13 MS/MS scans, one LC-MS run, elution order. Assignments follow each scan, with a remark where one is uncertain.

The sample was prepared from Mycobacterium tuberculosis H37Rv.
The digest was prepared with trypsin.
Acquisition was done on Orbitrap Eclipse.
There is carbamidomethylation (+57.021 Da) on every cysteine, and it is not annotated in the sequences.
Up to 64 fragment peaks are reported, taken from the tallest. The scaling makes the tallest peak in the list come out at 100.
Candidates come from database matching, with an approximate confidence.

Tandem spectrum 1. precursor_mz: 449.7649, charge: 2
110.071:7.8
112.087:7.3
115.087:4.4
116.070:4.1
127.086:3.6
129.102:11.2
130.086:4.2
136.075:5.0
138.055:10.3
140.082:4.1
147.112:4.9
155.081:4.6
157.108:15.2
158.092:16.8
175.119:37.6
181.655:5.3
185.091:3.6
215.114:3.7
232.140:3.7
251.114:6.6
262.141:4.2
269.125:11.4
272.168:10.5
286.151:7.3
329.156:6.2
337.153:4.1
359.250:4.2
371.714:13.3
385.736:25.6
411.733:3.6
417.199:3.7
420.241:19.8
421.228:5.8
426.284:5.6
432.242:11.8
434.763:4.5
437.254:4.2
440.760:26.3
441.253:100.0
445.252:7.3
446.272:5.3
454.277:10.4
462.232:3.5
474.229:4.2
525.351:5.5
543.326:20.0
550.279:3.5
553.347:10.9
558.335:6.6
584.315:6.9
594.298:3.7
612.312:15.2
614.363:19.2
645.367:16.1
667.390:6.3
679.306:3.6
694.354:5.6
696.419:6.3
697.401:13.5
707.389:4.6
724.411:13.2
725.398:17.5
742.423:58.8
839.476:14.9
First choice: RPSIVNGR
Confidence: 0.99
Other possibilities: none
Modified residues: none
Theoretical neutral mass: 897.5144 Da
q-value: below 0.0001
Fragment assignments: 112.087 = imm. R-NH3, 157.108 = y1-H2O, 158.092 = y1-NH3, 175.119 = y1, 185.091 = internal PS, 215.114 = y2-NH3, 232.140 = y2, 329.156 = y3-NH3, 371.714 = y7++, 426.284 = a4, 437.254 = b4-NH3, 440.760 = parent-H2O++, 441.253 = parent-NH3++, 445.252 = y4, 454.277 = b4, 525.351 = a5, 553.347 = b5, 558.335 = y5, 645.367 = y6, 667.390 = b6, 696.419 = a7, 707.389 = b7-NH3, 724.411 = b7, 725.398 = y7-NH3, 742.423 = y7
Probable second peptide in the scan: ERAPSALR (2+), giving 286.151 = b2, 446.272 = y4, 543.326 = y5, 612.312 = b6, 614.363 = y6

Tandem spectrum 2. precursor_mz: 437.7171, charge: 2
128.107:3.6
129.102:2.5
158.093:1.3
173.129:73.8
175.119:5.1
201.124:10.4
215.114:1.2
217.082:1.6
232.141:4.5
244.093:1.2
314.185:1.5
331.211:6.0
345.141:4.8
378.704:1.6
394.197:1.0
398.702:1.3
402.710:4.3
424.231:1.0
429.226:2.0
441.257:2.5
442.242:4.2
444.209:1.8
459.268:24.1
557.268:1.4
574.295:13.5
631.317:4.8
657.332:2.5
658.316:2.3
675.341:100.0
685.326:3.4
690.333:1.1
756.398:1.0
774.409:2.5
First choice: EALEAGER
Confidence: 0.60
Other possibilities: other (0.40)
Fragment assignments: 158.093 = y1-NH3, 175.119 = y1, 657.332 = y6-NH3

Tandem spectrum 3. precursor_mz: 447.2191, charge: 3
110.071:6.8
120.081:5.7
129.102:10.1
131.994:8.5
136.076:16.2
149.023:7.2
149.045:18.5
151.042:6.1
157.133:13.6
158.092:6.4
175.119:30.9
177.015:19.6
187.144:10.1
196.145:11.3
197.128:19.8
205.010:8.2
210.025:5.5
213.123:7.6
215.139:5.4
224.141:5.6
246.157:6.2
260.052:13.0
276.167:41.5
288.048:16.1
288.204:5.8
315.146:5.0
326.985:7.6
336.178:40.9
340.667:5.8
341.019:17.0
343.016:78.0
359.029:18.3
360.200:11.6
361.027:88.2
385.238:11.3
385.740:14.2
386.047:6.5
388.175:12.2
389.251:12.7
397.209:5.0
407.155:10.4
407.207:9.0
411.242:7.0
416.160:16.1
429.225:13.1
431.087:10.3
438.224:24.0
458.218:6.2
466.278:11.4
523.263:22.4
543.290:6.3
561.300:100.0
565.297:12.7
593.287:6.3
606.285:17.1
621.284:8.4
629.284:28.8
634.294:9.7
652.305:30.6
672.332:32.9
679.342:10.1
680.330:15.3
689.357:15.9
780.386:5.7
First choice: RPGM[+15.9949]YIGSTGER
Confidence: 0.90
Other possibilities: none
Modified residues: oxidation on M4
Theoretical neutral mass: 1338.6350 Da
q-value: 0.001
Fragment assignments: 136.076 = imm. Y, 158.092 = y1-NH3, 175.119 = y1, 458.218 = b4, 593.287 = a5, 606.285 = y6, 621.284 = b5

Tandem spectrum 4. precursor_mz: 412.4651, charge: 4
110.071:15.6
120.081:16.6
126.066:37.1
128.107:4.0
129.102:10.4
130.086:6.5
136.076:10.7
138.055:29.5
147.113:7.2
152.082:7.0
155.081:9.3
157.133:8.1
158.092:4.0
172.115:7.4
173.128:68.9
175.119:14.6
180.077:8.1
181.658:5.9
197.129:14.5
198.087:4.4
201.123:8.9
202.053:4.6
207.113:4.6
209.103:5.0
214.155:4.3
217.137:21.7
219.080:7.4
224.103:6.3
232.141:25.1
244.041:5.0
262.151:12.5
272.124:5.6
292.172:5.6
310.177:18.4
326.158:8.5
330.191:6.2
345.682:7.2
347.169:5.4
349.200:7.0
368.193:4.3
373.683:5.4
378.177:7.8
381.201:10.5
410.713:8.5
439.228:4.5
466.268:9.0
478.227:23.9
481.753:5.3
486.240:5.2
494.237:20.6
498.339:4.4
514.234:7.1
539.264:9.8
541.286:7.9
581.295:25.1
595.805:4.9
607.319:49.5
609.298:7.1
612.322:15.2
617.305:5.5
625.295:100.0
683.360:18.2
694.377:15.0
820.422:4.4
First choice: QIGSALDAAHAAGATHR
Confidence: 0.99
Other possibilities: none
Modified residues: none
Theoretical neutral mass: 1645.8285 Da
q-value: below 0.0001
Fragment assignments: 110.071 = imm. H, 158.092 = y1-NH3, 175.119 = y1, 214.155 = a2, 368.193 = b4-H2O, 410.713 = y8++, 439.228 = b5-H2O, 481.753 = y10++, 539.264 = y11++, 541.286 = y5, 595.805 = y12++, 609.298 = b14-NH3++, 612.322 = y6, 683.360 = y7, 820.422 = y8

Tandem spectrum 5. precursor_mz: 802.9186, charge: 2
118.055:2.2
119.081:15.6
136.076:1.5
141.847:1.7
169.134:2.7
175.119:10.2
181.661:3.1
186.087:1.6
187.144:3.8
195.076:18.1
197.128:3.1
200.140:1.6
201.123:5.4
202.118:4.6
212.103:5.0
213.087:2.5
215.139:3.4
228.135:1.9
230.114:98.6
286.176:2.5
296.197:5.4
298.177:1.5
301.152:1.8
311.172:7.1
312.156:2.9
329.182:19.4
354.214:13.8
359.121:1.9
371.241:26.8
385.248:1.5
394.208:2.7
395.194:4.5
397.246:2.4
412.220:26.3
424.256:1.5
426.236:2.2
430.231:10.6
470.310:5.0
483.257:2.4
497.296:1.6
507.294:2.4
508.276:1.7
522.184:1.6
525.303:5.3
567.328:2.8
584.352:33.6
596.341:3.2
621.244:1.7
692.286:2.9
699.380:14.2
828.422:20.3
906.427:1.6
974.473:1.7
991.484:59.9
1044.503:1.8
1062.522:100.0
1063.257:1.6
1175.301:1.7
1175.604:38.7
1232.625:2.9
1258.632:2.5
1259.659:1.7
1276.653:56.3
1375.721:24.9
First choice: TQVTIAYEDNVPVR
Confidence: 0.99
Other possibilities: none
Modified residues: none
Theoretical neutral mass: 1603.8206 Da
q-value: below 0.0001
Fragment assignments: 136.076 = imm. Y, 169.134 = internal VP-CO, 175.119 = y1, 187.144 = internal TI-CO, 197.128 = internal VP, 200.140 = internal QV-CO, 201.123 = internal VT, 202.118 = a2, 212.103 = b2-H2O, 213.087 = b2-NH3, 215.139 = internal TI, 228.135 = internal QV, 230.114 = b2, 286.176 = internal TIA, 296.197 = internal VPV, 311.172 = b3-H2O, 312.156 = b3-NH3, 329.182 = b3, 354.214 = y3-NH3, 359.121 = internal EDN, 371.241 = y3, 385.248 = internal VTIA, 412.220 = b4-H2O, 430.231 = b4, 470.310 = y4, 522.184 = internal YEDN, 525.303 = b5-H2O, 567.328 = y5-NH3, 584.352 = y5, 596.341 = b6-H2O, 699.380 = y6, 828.422 = y7, 991.484 = y8, 1044.503 = y9-H2O, 1062.522 = y9, 1175.604 = y10, 1276.653 = y11, 1375.721 = y12

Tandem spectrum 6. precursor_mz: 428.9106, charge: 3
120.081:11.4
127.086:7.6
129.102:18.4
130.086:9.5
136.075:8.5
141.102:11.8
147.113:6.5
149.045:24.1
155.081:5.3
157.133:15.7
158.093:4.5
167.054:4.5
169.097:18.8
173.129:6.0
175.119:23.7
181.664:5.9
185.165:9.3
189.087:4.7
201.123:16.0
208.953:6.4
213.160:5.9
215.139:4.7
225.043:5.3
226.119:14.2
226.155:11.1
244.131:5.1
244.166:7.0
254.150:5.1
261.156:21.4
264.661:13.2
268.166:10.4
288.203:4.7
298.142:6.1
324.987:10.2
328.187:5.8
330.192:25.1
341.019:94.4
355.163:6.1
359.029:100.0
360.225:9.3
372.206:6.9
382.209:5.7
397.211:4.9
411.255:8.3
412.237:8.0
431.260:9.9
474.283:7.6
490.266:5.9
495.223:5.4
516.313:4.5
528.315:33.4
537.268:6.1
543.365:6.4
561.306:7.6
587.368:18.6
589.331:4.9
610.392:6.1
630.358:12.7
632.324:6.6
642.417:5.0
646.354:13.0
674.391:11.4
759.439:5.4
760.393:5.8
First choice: VDASASLIPAVNK
Confidence: 0.90
Other possibilities: none
Modified residues: none
Theoretical neutral mass: 1283.7085 Da
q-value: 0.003
Fragment assignments: 129.102 = y1-H2O, 130.086 = y1-NH3, 147.113 = y1, 244.131 = y2-NH3, 261.156 = y2, 264.661 = y5++, 355.163 = b4-H2O, 360.225 = y3, 431.260 = y4, 528.315 = y5

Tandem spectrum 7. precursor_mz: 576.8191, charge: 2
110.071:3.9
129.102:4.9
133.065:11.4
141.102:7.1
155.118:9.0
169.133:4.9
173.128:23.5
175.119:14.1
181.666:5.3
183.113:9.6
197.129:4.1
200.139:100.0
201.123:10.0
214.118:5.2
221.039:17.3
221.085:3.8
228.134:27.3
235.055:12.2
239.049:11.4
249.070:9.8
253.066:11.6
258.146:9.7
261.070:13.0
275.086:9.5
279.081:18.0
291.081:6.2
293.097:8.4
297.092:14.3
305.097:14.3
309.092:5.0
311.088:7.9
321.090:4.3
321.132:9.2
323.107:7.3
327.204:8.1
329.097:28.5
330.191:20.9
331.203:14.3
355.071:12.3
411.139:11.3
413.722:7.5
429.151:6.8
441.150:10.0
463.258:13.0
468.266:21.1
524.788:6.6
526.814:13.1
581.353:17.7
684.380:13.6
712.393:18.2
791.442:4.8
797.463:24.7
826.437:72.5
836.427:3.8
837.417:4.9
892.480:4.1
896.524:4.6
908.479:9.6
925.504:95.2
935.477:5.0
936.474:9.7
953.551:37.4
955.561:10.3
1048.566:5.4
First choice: NIVNMLHGVR
Confidence: 0.99
Other possibilities: none
Modified residues: none
Theoretical neutral mass: 1151.6233 Da
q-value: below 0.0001
Fragment assignments: 110.071 = imm. H, 175.119 = y1, 200.139 = a2, 214.118 = internal VN, 228.134 = b2, 327.204 = b3, 413.722 = y7++, 463.258 = y8++, 468.266 = y4, 581.353 = y5, 712.393 = y6, 826.437 = y7, 908.479 = y8-NH3, 925.504 = y8
Probable second peptide in the scan: TVGVLANNPLR (2+), giving 201.123 = b2, 258.146 = b3, 684.380 = y6, 797.463 = y7, 953.551 = y9

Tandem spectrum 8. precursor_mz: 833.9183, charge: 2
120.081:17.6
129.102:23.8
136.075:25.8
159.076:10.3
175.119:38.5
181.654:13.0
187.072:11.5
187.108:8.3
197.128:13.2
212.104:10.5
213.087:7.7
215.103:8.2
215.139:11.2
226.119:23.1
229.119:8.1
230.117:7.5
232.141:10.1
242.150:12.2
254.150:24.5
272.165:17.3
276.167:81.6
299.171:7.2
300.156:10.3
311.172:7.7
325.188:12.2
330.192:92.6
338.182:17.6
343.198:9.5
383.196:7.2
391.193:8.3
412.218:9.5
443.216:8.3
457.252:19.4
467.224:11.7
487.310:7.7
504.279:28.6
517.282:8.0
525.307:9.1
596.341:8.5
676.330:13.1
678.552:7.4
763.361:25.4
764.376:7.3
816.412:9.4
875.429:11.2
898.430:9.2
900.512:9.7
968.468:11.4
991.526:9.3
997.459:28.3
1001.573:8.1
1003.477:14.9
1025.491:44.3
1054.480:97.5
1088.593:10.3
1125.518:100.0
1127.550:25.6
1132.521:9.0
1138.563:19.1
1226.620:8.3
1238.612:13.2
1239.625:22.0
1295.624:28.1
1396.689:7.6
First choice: GELQTIGATTLDEYR
Confidence: 0.99
Other possibilities: none
Modified residues: none
Theoretical neutral mass: 1665.8210 Da
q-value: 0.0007
Fragment assignments: 136.075 = imm. Y, 159.076 = a2, 175.119 = y1, 187.072 = b2, 272.165 = a3, 300.156 = b3, 338.182 = y2, 467.224 = y3, 968.468 = y8, 1025.491 = y9, 1138.563 = y10, 1239.625 = y11
Probable second peptide in the scan: GTLTGLAGYASGDLDTR (2+), giving 276.167 = y2, 391.193 = y3, 504.279 = y4, 676.330 = y6, 763.361 = y7, 997.459 = y9, 1054.480 = y10, 1125.518 = y11, 1295.624 = y13

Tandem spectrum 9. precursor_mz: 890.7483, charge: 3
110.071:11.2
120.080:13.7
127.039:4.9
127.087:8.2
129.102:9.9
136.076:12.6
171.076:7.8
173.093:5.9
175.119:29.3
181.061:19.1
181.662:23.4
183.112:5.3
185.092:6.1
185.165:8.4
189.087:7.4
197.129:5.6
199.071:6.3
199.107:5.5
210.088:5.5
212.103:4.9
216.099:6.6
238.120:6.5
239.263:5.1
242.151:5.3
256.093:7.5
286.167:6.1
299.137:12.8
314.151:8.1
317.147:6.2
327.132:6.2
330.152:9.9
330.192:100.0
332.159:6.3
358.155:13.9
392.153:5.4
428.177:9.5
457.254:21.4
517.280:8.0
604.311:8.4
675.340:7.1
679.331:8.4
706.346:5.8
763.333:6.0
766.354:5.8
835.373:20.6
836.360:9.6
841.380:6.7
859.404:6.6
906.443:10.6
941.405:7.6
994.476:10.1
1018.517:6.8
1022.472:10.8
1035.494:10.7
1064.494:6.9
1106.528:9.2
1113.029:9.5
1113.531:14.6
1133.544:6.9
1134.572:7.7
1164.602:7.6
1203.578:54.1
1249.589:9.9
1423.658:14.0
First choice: ESGATPSFLGYHGYPASICASINDR
Confidence: 0.90
Other possibilities: none
Modified residues: only the fixed ones
Theoretical neutral mass: 2669.2180 Da
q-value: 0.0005
Fragment assignments: 110.071 = imm. H, 120.080 = imm. F, 136.076 = imm. Y, 175.119 = y1, 189.087 = a2, 199.071 = b2-H2O, 216.099 = internal SGA, 256.093 = b3-H2O, 314.151 = internal PSF-H2O, 317.147 = internal SGAT, 327.132 = b4-H2O, 332.159 = internal PSF, 428.177 = b5-H2O, 517.280 = y4, 604.311 = y5, 675.340 = y6, 835.373 = y7, 1035.494 = y9, 1064.494 = y19++, 1106.528 = y10, 1113.029 = y20++, 1113.531 = y20++ isotope, 1203.578 = y11, 1423.658 = y13

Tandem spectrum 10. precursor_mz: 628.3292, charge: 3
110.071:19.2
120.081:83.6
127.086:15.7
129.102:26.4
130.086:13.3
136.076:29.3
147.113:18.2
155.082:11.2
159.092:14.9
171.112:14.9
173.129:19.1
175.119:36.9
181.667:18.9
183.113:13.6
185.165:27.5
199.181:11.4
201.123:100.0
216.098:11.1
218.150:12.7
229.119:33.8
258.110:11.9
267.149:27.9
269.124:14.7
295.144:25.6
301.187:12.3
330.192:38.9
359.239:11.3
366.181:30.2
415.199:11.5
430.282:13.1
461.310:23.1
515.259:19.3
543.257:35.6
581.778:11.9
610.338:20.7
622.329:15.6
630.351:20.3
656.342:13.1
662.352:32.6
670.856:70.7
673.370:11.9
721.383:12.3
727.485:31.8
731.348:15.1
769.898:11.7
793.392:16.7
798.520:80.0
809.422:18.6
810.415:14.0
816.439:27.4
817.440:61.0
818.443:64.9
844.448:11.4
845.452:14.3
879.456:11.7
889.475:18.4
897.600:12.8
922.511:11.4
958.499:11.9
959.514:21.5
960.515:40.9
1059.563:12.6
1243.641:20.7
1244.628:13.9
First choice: DLVNTPPSHLFPAEFAK
Confidence: 0.99
Other possibilities: none
Modified residues: none
Theoretical neutral mass: 1881.9625 Da
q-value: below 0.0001
Fragment assignments: 110.071 = imm. H, 120.081 = imm. F, 129.102 = y1-H2O, 130.086 = y1-NH3, 147.113 = y1, 183.113 = y3++, 201.123 = a2, 218.150 = y2, 229.119 = b2, 622.329 = y11++, 662.352 = y6, 670.856 = y12++, 721.383 = y13++, 809.422 = y7, 922.511 = y8, 1059.563 = y9, 1243.641 = y11

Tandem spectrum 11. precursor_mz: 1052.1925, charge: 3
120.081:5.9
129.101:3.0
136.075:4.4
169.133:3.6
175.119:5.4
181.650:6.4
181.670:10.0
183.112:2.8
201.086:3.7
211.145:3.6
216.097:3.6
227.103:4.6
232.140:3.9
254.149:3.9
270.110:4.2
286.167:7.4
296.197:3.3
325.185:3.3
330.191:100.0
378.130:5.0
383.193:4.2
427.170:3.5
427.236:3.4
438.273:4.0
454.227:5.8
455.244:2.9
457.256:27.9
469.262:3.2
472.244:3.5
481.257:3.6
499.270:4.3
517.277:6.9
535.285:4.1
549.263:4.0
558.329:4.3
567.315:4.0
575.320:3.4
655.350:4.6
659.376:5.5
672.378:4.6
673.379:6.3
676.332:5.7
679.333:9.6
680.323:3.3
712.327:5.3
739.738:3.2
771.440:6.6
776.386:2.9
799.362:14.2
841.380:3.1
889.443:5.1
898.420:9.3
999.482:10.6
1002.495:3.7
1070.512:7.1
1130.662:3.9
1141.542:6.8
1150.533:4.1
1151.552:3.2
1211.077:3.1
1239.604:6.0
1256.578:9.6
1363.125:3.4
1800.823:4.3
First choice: AESIALPVVYVNVPEMSVDAATVSYTSEGR
Confidence: 0.90
Other possibilities: none
Modified residues: none
Theoretical neutral mass: 3153.5540 Da
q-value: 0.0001
Fragment assignments: 136.075 = imm. Y, 175.119 = y1, 201.086 = b2, 216.097 = y4-NH3++, 232.140 = y2, 270.110 = b3-H2O, 296.197 = internal PVV, 383.193 = b4-H2O, 454.227 = b5-H2O, 472.244 = b5, 549.263 = y5, 558.329 = internal PVVYV, 567.315 = b6-H2O, 712.327 = y6, 799.362 = y7, 898.420 = y8, 999.482 = y9, 1070.512 = y10, 1141.542 = y11, 1256.578 = y12

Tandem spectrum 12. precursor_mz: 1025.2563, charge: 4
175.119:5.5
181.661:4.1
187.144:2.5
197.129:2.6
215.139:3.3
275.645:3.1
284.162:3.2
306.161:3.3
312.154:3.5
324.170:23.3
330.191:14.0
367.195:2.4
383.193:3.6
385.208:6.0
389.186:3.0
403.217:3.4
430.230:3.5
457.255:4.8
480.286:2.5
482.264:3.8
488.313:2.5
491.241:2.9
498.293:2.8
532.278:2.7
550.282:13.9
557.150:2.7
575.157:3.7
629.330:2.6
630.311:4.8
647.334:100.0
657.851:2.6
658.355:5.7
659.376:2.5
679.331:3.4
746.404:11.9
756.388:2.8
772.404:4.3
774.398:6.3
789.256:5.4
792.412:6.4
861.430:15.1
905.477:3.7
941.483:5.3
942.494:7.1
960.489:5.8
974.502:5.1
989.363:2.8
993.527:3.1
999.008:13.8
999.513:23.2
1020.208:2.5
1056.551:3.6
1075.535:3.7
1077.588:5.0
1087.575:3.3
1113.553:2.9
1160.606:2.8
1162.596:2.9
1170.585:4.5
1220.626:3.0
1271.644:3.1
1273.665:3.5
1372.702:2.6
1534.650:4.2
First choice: LTSTLFEPVDAVSVPLHTNGATLSIGGDDDDVDVPPFMR
Confidence: 0.90
Other possibilities: none
Modified residues: none
Theoretical neutral mass: 4096.9939 Da
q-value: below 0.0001
Fragment assignments: 175.119 = y1, 187.144 = a2, 197.129 = b2-H2O, 215.139 = b2, 275.645 = y4++, 284.162 = b3-H2O, 306.161 = y2, 312.154 = internal PVD, 324.170 = y5++, 383.193 = internal PVDA, 385.208 = b4-H2O, 403.217 = b4, 482.264 = internal PVDAV, 498.293 = b5-H2O, 550.282 = y4, 630.311 = y5-NH3, 647.334 = y5, 746.404 = y6, 774.398 = b7-H2O, 792.412 = b7, 861.430 = y7, 942.494 = y8-H2O, 960.489 = y8, 1075.535 = y9, 1273.665 = b12, 1534.650 = y14

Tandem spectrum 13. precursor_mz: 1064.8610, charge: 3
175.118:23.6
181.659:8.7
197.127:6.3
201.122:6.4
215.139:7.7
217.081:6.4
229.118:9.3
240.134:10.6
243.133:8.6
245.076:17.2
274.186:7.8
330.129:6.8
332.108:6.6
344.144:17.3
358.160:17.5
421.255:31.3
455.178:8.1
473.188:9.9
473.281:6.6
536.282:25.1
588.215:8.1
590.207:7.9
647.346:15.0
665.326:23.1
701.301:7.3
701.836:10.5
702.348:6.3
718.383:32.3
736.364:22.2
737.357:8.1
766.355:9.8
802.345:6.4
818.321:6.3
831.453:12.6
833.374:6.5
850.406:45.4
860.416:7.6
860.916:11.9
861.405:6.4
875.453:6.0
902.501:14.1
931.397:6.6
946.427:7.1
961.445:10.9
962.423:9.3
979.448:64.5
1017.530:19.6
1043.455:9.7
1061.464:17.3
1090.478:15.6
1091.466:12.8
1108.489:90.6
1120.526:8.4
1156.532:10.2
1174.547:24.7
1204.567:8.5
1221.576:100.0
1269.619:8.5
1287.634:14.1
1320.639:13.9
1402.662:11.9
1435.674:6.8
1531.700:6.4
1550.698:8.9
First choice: LSEDFVALEDLLQPTM[+15.9949]DEIDAIASSGGLAR
Confidence: 0.90
Other possibilities: none
Modified residues: oxidation on M16
Theoretical neutral mass: 3191.5544 Da
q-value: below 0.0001
Fragment assignments: 175.118 = y1, 201.122 = b2, 473.281 = y5, 647.346 = y7, 718.383 = y8, 860.416 = y17++, 860.916 = y17++ isotope, 875.453 = b8, 902.501 = y10, 1017.530 = y11